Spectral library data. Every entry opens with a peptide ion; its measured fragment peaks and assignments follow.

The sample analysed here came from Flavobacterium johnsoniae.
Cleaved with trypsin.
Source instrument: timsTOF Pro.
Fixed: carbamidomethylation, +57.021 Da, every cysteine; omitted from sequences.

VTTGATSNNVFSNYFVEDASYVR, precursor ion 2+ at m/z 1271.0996
242.110 49
274.185 40 y2+
377.191 41
432.245 46
443.231 44
467.224 49
486.253 45
513.265 126 b6-H2O+
524.282 308 y4+
527.299 39
531.277 47 b6+
557.287 36
595.325 57 y5+
618.242 38
645.305 35
646.259 47
710.348 137 y6+
715.344 112
732.359 123 b8+
745.349 36
839.387 237 y7+
842.816 55
846.404 67 b9+
848.400 67 y14++
882.429 44
901.440 41
911.438 77
921.331 41
927.430 35
928.443 57 b10-NH3+
938.453 72 y8+
939.456 99
945.468 322 b10+
1056.489 41 y18++
1075.536 35
1085.528 96 y9+
1092.534 269 b11+
1107.532 43
1128.057 41
1162.039 50 y21-H2O++
1171.548 114
1204.052 58
1221.555 44 y22++
1222.590 36
1244.620 43
1246.100 47
1246.587 58
1254.070 164
1262.592 279 precursor-NH3++
1274.059 38
1279.599 38
1294.614 70
1428.094 46
1439.625 47 b14-NH3+
1449.647 153 y12+
1449.692 61
1456.681 140 b14+
1479.478 58
1579.706 43 y13-NH3+
1596.726 85 y13+
1687.795 43
2496.158 115
2525.158 421
2545.211 999
Probability: 99%